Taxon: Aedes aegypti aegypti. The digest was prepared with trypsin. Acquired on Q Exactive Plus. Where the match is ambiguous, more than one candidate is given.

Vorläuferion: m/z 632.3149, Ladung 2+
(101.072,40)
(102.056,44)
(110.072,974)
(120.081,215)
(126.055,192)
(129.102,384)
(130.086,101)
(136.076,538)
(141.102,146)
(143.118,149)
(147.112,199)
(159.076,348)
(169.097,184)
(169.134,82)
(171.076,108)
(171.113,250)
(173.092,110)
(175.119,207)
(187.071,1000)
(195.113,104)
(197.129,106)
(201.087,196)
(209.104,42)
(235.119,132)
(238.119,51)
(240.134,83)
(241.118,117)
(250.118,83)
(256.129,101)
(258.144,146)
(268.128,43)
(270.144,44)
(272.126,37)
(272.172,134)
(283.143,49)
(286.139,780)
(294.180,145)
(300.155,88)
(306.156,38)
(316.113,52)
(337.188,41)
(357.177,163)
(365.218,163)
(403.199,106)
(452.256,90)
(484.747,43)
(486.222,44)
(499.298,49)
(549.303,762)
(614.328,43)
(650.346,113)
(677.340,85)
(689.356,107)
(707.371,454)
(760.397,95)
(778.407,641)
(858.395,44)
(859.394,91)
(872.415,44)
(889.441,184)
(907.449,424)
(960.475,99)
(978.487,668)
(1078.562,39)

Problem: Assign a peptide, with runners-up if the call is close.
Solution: DAVAEAGTPSAFK
Match probability: 99%

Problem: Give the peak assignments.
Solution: 187.07: b(2), 286.14: b(3), 549.30: y(5), 978.49: y(10), 778.41: y(8), 707.37: y(7), 907.45: y(9), 129.10: y(1)-18, 159.08: a(2), 171.11: int(AV), 120.08: immonium F, 147.11: y(1), 201.09: int(AE), 889.44: y(9)-18, 365.22: y(3), 357.18: b(4), 143.12: int(AV-28), 258.14: a(3), 294.18: y(2), 650.35: y(6), 173.09: int(AE-28), 689.36: y(7)-18, 403.20: int(PSAF), 256.13: int(GTP), 130.09: y(1)-17, 960.48: y(10)-18, 760.40: y(8)-18, 300.16: int(VAE), 238.12: int(GTP-18), 102.06: immonium E, 486.22: b(5), 268.13: b(3)-18, 272.13: int(AEA)

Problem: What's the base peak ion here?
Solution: m/z 187.071: b(2), the first 2 residues (DA), charge 1+.

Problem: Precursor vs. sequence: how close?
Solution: The expected m/z is 632.3144, making the error +0.8 ppm.